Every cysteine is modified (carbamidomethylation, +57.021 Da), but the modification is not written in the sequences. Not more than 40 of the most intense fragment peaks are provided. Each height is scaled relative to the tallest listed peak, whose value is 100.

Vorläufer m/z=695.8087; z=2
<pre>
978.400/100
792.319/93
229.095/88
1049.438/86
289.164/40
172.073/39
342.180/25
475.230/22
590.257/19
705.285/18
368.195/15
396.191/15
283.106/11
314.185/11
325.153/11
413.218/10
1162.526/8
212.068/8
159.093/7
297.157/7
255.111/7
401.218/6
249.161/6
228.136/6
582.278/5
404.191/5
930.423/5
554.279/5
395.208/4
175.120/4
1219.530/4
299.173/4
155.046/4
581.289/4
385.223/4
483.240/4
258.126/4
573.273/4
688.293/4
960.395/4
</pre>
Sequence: NGGLAWSDDADGGR
Estimated confidence: near certain, 99%
Modifications: none | Chemical formula: C56H83N19O23 | Precursor error: +8.6 ppm | Matched intensity: 89% | Protein: AT-rich interactive domain-containing protein 3B (ARID3B, Q8IVW6) | Position in protein: 185-198 | Taxon: Homo sapiens | Order taken from the database: N1-G2
Fragment ions: 175.120 = y1, 289.164 = y3, 404.191 = y4, 475.230 = y5, 590.257 = y6, 705.285 = y7, 792.319 = y8, 978.400 = y9, 1049.438 = y10, 1162.526 = y11, 172.073 = b2, 229.095 = b3, 342.180 = b4, 413.218 = b5, 960.395 = y9-H2O, 155.046 = b2-NH3, 212.068 = b3-NH3, 325.153 = b4-NH3, 395.208 = b5-H2O, 396.191 = b5-NH3, 581.289 = b6-H2O, 582.278 = b6-NH3, 314.185 = a4, 385.223 = a5, 228.136 = internal GGL, 258.126 = internal AW, 299.173 = internal GGLA, 159.093 = Imm-W

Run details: The sample material stems from Homo sapiens. MS2 fragmentation method: HCD.